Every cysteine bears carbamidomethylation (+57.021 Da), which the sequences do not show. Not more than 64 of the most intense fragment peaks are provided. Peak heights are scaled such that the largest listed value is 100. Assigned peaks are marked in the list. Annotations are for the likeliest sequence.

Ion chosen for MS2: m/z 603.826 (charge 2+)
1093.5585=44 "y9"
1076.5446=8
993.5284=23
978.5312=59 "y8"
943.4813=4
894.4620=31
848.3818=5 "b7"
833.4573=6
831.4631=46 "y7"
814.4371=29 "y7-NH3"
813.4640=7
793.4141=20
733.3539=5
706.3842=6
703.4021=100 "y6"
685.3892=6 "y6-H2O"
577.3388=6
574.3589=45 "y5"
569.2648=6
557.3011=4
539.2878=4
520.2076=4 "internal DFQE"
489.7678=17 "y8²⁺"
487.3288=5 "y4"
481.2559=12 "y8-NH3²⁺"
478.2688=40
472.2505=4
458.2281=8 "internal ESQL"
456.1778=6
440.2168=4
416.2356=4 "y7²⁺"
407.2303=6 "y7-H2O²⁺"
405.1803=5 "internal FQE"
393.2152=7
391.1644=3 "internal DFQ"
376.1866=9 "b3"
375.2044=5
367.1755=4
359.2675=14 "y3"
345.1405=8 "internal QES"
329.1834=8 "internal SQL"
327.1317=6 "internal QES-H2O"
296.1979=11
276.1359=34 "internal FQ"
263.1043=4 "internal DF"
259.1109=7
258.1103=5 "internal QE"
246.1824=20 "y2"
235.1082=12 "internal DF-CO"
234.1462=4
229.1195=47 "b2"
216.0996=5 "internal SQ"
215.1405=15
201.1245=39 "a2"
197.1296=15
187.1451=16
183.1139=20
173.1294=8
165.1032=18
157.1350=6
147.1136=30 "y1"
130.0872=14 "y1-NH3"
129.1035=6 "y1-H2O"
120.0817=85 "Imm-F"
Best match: LDFQESQLVK - 99%
Modifications: none | Formula: C54H87N13O18 | Theoretical neutral mass: 1205.6292 Da | Bond coverage: 9 of 9 | Protein match: Sialidase-2 (NEU2, Q9Y3R4) | Protein positions: 253-262 | Organism: Homo sapiens | Neutral mass: 1205.637 Da | Stretches of unproven order: none

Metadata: The analysed material came from Homo sapiens. Peptide fragmentation: HCD.